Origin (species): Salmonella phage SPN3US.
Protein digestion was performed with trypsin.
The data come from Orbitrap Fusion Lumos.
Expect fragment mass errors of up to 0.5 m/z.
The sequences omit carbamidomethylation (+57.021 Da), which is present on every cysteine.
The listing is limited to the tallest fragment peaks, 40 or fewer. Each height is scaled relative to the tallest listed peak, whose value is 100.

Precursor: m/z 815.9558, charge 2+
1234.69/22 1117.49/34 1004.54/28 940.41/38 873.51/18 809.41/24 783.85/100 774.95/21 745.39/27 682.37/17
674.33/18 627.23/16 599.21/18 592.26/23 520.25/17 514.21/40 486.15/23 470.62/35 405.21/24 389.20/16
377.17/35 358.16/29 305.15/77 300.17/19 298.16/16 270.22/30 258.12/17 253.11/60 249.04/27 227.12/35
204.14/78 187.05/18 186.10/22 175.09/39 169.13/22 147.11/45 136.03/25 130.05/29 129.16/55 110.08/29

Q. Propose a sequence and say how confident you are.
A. {"LRPM(ox)PVVMVSSLTGK": "99%"}

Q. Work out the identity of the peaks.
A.
y1 147.11
y2-18 186.10
y2 204.14
b2-17 253.11
b2 270.22
y3 305.15
b7(2+) 405.21
b8(2+) 470.62
a4 486.15
b4 514.21
b9(2+) 520.25
y6 592.26
y7-17 674.33
a6 682.37
b7 809.41
b8 940.41
y11 1117.49

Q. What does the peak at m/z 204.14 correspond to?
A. Ion y2 is the peak at m/z 204.14: the last 2 residues (GK), charge 1+.

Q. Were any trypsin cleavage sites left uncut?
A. It has none.

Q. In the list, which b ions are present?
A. b2, b4, b7, b8 and b9.

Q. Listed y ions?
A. y1, y2, y3, y6 and y11.